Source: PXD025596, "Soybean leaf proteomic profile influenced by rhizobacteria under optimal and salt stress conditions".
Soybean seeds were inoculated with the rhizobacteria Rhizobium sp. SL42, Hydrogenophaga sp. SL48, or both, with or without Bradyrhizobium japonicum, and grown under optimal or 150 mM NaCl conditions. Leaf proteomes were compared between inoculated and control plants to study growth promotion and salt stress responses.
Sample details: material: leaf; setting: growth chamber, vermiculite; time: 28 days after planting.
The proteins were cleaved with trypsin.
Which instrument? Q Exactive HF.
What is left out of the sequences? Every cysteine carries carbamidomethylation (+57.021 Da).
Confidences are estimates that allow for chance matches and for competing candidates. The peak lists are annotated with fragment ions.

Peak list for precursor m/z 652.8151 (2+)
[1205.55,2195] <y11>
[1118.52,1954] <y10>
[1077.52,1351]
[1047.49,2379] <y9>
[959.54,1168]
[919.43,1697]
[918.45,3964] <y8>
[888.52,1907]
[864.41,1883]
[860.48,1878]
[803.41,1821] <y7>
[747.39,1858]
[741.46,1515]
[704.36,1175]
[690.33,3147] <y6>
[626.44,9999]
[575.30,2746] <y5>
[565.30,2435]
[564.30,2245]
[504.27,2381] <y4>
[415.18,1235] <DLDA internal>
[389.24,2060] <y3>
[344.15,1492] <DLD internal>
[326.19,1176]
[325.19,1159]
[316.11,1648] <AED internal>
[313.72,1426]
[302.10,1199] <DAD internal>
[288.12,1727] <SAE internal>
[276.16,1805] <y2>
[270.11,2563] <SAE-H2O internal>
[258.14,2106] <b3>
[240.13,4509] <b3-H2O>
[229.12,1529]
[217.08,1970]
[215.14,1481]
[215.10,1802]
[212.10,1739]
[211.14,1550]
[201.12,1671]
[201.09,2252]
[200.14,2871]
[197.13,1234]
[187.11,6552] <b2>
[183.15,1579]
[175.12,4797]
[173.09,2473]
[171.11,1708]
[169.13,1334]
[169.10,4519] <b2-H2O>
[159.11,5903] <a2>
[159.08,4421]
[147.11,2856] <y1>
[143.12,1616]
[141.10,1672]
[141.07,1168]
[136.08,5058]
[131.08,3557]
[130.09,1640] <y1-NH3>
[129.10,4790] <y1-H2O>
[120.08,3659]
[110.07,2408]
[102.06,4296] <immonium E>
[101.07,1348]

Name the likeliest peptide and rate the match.
* VSAEDLDADLEK 99%